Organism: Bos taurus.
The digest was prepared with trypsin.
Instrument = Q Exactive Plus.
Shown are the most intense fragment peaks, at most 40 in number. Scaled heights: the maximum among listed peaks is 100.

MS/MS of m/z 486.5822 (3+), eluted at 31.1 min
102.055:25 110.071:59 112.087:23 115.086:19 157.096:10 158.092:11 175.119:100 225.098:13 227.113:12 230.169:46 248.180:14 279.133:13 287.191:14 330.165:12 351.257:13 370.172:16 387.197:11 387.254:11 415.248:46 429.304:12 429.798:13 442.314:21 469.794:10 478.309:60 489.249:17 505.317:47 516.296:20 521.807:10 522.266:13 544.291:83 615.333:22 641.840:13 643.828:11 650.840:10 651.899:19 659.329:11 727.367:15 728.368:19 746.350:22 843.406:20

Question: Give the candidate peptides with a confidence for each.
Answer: [TMT6plex]-GQEAPSHSRPY
Assignment confidence: firm

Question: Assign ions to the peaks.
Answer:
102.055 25 immonium E
110.071 59 immonium H
112.087 23 immonium R-NH3
115.086 19 ?
157.096 10 ?
158.092 11 ?
175.119 100 ?
225.098 13 ?
227.113 12 ?
230.169 46 tag ion
248.180 14 ?
279.133 13 y2
287.191 14 b1
330.165 12 y5(2+)
351.257 13 ?
370.172 16 ?
387.197 11 ?
387.254 11 a2
415.248 46 b2
429.304 12 ?
429.798 13 ?
442.314 21 ?
469.794 10 ?
478.309 60 ?
489.249 17 ?
505.317 47 ?
516.296 20 a3
521.807 10 ?
522.266 13 y4
544.291 83 b3
615.333 22 b4
641.840 13 ?
643.828 11 ?
650.840 10 ?
651.899 19 ?
659.329 11 y5
727.367 15 ?
728.368 19 ?
746.350 22 y6
843.406 20 y7

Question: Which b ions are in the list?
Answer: b1, b2, b3 and b4.

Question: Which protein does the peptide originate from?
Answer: Complement factor D (CFD, Q3T0A3), residues 30 to 40.

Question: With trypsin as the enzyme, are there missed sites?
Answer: It has none.